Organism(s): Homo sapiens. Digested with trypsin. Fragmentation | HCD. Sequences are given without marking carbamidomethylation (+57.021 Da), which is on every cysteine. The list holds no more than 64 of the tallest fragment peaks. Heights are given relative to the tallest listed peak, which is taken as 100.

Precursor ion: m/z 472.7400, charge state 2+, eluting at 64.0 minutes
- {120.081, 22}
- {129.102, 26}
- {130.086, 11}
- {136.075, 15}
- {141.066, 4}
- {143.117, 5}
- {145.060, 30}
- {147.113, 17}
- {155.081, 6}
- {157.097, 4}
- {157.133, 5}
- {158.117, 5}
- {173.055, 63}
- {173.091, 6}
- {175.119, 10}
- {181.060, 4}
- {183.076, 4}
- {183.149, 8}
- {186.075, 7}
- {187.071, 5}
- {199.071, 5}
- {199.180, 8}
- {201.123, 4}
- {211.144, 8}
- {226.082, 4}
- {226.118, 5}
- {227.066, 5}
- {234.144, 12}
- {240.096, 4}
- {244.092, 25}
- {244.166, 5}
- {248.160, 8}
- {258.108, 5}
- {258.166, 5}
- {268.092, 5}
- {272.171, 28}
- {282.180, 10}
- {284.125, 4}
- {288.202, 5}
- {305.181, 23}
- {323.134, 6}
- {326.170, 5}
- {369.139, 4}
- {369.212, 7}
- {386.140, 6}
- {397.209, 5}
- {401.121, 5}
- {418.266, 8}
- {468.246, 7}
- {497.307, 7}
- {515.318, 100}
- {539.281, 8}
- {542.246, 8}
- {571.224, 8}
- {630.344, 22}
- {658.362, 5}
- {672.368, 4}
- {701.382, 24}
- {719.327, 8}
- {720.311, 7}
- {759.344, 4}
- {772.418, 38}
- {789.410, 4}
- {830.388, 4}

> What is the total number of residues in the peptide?
9 residues in total.

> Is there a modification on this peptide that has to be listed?
Yes, it carries carbamylation on the N-terminus.

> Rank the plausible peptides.
- [Carbamyl]-EAADPLASK, very likely

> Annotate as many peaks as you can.
129.102 = y1-H2O | 130.086 = y1-NH3 | 145.060 = a1 | 147.113 = y1 | 173.055 = b1 | 183.149 = internal PL-CO | 187.071 = internal AD | 201.123 = y4-NH3²⁺ | 211.144 = internal PL | 226.082 = b2-H2O | 234.144 = y2 | 244.092 = b2 | 258.108 = internal AAD | 282.180 = internal PLA | 284.125 = internal ADP | 305.181 = y3 | 326.170 = internal DPL | 369.212 = internal PLAS | 397.209 = internal ADPL | 418.266 = y4 | 497.307 = y5-H2O | 515.318 = y5 | 630.344 = y6 | 701.382 = y7 | 772.418 = y8

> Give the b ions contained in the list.
b1 and b2.